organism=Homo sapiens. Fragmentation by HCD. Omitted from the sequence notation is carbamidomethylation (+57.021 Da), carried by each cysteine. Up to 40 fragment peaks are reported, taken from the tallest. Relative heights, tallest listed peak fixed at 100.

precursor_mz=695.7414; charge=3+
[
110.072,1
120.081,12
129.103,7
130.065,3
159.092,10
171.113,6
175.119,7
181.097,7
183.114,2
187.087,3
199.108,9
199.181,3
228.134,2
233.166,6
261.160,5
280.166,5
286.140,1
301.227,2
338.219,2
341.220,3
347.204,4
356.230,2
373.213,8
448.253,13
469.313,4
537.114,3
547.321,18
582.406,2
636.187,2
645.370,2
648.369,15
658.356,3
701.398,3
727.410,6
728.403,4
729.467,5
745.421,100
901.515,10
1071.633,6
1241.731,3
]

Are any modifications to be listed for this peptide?
No modification to report.

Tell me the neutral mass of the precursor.
Neutral mass: 2084.202 Da; formula: (m/z − 1.00728) × 3.

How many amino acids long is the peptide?
Residues: 20.

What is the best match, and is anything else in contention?
  KNLILFLGDGLGVPTVTATR, probability 0.99

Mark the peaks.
{"immonium F": 120.08, "internal LG": 171.11, "y1": 175.12, "internal PT-H2O": 181.10, "internal PT": 199.11, "internal NL": 228.13, "internal LF-CO": 233.17, "internal LF": 261.16, "internal LGD": 286.14, "b3-H2O": 338.22, "internal NLI": 341.22, "y3": 347.20, "b3": 356.23, "y7 2+": 373.21, "y4": 448.25, "b4": 469.31, "y5": 547.32, "y6": 648.37, "y7-H2O": 727.41, "y7-NH3": 728.40, "b6": 729.47, "y7": 745.42, "y9": 901.52, "b12": 1241.73}

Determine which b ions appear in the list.
b3, b4, b6 and b12.